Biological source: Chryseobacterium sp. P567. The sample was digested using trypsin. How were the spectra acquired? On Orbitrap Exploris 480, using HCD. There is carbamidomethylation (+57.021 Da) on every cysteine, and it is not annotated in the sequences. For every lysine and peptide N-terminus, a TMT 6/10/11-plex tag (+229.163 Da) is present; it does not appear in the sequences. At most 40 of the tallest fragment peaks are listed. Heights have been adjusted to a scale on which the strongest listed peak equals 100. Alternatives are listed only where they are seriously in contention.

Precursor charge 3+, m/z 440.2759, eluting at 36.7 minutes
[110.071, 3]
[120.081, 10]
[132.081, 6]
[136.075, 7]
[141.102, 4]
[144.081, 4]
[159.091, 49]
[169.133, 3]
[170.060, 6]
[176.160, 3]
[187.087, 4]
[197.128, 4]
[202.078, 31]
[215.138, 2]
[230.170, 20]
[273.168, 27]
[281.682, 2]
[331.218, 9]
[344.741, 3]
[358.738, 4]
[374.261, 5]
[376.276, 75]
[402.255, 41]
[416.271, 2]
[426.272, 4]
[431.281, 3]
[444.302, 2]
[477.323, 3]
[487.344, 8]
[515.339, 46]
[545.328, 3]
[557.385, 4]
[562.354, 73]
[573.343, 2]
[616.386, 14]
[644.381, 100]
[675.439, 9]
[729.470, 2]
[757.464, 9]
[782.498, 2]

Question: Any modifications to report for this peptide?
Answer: Modifications to report: none.

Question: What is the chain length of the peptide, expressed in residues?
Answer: Number of residues: 7.

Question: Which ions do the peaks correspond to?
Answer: y1 +K = 376.276; y2 +W = 562.354; y2++ = 281.682; y3 +I = 675.439; b1 +T = 331.218; b2 +A = 402.255; b3 +L = 515.339; b4 +E = 644.381; b5 +I = 757.464; y2-NH3 = 545.328; y2-NH3++ = 273.168; a2 = 374.261; a3 = 487.344; a4 = 616.386; a5 = 729.470; imm. W = 159.091; cleaved tag = 230.170

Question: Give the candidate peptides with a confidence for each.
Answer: {"TALEIWK": "95%"}